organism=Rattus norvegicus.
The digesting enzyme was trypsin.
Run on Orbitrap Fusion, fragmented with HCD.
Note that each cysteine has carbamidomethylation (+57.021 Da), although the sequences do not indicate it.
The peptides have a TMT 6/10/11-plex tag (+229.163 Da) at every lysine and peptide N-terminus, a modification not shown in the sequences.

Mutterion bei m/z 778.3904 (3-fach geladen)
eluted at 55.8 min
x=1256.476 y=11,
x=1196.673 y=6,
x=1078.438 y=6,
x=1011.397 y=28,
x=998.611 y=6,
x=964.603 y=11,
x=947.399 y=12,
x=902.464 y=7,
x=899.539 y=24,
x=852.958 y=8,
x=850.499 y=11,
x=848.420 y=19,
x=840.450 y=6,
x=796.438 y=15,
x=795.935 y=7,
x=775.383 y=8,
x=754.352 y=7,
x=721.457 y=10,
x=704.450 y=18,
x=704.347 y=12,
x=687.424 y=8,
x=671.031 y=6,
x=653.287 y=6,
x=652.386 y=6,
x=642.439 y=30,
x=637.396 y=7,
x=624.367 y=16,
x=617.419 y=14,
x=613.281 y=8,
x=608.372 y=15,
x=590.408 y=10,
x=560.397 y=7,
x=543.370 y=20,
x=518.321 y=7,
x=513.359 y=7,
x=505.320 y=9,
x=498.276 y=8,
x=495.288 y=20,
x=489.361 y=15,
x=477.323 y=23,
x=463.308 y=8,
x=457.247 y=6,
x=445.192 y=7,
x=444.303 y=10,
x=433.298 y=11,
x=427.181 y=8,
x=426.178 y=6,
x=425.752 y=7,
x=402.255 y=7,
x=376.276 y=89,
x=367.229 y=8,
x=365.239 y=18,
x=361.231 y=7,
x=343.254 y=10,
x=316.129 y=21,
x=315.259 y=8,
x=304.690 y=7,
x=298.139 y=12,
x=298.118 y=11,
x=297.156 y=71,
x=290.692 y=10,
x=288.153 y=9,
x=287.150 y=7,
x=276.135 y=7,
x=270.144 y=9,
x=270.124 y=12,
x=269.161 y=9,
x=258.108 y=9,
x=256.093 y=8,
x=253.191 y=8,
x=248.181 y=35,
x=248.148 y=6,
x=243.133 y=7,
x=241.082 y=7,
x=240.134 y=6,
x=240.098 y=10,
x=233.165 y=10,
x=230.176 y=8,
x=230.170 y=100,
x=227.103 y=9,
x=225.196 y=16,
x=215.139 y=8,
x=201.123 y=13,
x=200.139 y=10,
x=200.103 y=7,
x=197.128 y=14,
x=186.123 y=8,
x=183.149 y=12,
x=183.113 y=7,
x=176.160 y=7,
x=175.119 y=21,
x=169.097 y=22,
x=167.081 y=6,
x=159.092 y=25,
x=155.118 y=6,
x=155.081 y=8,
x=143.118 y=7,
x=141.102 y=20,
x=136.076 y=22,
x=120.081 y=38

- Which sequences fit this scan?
  M(+15.99)M(+15.99)QDDEMNIFINLTK
Confidence: very strong

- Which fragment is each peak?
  {"tag ion": 230.170, "y1": 376.276, "immonium F": 120.081, "b6": 1011.397, "y2": 477.323, "y4": 704.450, "b6-CH4SO": 947.399, "b8": 1256.476, "y6": 964.603, "y3": 590.408, "y4-NH3": 687.424, "b7-CH4SO": 1078.438}
Another precursor seems to contribute: ITVVQEVDTVEICGALK (3+, m/z 778.11): b2 444.303, y2 489.361, b3 543.370, y3 560.397, y4 617.419, b4 642.439, b6 899.539, b7 998.611